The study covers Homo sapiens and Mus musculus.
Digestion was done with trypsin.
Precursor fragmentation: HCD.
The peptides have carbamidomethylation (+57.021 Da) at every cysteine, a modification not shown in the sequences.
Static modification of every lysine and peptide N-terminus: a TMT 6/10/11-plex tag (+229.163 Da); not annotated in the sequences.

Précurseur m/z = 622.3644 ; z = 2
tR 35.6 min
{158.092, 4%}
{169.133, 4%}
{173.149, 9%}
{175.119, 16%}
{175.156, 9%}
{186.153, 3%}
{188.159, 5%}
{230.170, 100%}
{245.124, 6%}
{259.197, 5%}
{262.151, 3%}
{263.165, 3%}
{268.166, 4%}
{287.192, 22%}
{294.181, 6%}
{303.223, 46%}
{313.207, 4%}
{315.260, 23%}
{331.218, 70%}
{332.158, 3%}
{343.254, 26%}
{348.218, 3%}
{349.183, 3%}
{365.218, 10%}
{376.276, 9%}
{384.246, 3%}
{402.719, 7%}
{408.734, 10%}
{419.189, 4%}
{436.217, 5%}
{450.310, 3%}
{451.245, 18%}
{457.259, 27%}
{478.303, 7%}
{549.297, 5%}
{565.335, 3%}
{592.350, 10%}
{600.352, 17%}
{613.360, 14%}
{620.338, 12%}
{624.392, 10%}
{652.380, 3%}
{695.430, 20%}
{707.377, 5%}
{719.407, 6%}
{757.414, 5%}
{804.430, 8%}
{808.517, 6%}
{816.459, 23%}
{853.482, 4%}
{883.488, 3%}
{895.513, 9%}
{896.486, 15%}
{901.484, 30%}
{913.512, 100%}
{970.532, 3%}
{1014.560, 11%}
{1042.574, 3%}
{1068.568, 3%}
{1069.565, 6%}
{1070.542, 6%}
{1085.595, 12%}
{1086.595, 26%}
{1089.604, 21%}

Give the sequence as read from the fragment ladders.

The neutral mass of the precursor (m/z 622.3644, 2+) is 1242.714 Da.

y-ion ladder, read starting at the C-terminus, from H2O plus a proton (19.018):
y1 175.119: +156.101 = R
y2 262.151: +87.032 = S
y3 349.183: +87.032 = S
y4 436.217: +87.034 = S
y5 549.297: +113.080 = L/I
y6 620.338: +71.041 = A
y7 719.407: +99.069 = V
y8 816.459: +97.052 = P
y9 913.512: +97.053 = P
End of the y ladder to MH+: 330.21 = T with the terminal +229.16

b series, read from the N-terminus, beginning at a proton (1.007):
b1 331.218: +330.211 = T with the terminal +229.16
b 624.392: +293.174 = a gap that may be H + R (this step gives no order)
b 695.430: +71.038 = A
b 808.517: +113.087 = L/I

The peptide TPPVALSSSR is the match, with a theoretical mass of 1242.713 Da. The steps do not tell L from I, so the letters chosen there are not shown by the ladders.

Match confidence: 99%
Peak annotations: y1-17 = 158.092; y1 = 175.119; cleaved tag = 230.170; y2-17 = 245.124; y2 = 262.151; int. PVA = 268.166; int. PPV = 294.181; a1 = 303.223; b1 = 331.218; y3-17 = 332.158; y3 = 349.183; int. PPVA = 365.218; y8(2+) = 408.734; y4-17 = 419.189; y4 = 436.217; y9(2+) = 457.259; int. PPVAL = 478.303; y5 = 549.297; int. PPVALS = 565.335; prec-18(2+) = 613.360; y6 = 620.338; b4 = 624.392; b5 = 695.430; y7 = 719.407; b6 = 808.517; y8 = 816.459; y9-17 = 896.486; y9 = 913.512